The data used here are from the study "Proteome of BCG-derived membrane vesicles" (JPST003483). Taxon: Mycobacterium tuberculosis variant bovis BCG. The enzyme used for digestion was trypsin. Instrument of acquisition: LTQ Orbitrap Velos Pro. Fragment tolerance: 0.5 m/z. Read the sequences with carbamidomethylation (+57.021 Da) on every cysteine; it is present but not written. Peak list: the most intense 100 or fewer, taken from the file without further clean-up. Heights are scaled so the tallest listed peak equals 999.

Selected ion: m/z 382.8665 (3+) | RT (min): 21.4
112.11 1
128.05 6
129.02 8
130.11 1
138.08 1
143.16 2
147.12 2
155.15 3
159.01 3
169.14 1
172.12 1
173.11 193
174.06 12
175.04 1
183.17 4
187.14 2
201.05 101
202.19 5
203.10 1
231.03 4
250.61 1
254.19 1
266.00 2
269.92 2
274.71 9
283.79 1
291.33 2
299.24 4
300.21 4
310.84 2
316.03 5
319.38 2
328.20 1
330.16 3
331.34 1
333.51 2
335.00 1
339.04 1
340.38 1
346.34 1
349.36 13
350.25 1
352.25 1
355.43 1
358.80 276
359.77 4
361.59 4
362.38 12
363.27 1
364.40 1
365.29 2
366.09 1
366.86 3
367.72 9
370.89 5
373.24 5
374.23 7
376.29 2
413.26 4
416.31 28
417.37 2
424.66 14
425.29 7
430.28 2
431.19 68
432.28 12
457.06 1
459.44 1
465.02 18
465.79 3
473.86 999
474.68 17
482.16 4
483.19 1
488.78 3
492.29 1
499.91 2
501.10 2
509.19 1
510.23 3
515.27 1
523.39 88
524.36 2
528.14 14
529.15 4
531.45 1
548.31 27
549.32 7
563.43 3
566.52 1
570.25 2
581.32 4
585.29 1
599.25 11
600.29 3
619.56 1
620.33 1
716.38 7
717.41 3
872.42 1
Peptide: TVDDPAWSKK (confidence 0.99)
Molecular formula: C51H79N13O17
Calculated mass: 1145.5717 Da
Matched intensity: 85%
Bond coverage: 5 of 9
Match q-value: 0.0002
From protein: Trehalose monomycolate exporter MmpL3 (mmpL3, P9WJV5)
Residues: 80-89
Protein's organism: Mycobacterium tuberculosis
Observed mass: 1145.578 Da
Annotated peaks: 173.11: a2, 201.05: b2, 358.80: y6 2+, 416.31: y7 2+, 431.19: b4, 432.28: b4 iso1, 473.86: y8 2+, 523.39: y9 2+, 548.31: y4, 549.32: y4 iso1